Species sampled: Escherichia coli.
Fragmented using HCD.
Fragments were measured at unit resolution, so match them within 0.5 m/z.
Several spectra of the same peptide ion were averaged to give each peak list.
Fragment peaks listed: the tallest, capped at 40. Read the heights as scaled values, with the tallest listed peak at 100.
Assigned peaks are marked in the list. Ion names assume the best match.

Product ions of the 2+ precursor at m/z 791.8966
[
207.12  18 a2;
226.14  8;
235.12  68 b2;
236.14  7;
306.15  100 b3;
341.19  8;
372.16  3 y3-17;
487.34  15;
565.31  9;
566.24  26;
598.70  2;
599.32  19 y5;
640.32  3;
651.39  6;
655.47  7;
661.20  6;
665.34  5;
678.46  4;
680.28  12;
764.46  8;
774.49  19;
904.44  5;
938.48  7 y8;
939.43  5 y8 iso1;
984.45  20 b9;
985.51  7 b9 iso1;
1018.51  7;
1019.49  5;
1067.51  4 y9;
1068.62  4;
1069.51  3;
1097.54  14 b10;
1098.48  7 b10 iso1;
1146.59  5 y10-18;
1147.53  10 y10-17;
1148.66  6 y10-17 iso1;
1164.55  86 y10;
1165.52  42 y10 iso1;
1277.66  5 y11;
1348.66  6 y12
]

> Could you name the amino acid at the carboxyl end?
It is lysine (K).

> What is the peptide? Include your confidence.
{"AYALPESHDIPQNK": "99%"}

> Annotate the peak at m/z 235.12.
Ion b2 is the peak at m/z 235.12: the first 2 residues (AY), charge 1+.

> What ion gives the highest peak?
The ion observed at m/z 306.15 is b3. It represents the first 3 residues (AYA), charge 1+.